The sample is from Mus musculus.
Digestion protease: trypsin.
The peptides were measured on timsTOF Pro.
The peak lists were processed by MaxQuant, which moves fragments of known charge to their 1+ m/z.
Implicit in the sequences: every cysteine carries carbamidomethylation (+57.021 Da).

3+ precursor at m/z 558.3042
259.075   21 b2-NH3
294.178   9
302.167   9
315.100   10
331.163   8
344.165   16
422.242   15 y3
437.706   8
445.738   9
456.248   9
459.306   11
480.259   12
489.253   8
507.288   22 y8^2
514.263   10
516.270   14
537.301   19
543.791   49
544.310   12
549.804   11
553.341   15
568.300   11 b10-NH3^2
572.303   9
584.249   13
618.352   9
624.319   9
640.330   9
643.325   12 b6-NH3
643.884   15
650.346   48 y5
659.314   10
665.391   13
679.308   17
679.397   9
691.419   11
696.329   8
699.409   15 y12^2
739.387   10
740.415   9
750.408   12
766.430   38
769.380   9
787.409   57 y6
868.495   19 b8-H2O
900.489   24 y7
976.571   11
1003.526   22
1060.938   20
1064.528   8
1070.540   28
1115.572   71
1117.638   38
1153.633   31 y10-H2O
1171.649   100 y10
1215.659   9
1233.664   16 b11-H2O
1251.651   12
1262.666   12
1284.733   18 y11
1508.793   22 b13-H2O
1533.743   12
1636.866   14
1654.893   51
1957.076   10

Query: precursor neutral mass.
The value is 1671.891 Da, the product of (m/z − 1.00728) and 3.

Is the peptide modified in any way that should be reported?
Yep: oxidation on M2.

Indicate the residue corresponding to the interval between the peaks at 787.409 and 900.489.
Spacing 113.080 -> leucine or isoleucine (L/I), residue mass 113.084.

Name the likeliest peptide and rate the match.
QM[Oxidation]LIGTILHEVFQK (confidence 99%)

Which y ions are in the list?
y3, y5, y6, y7, y8, y10, y11 and y12.

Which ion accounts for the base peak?
Ion: y10. m/z: 1171.649. Corresponds to the last 10 residues (GTILHEVFQK), charge 1+.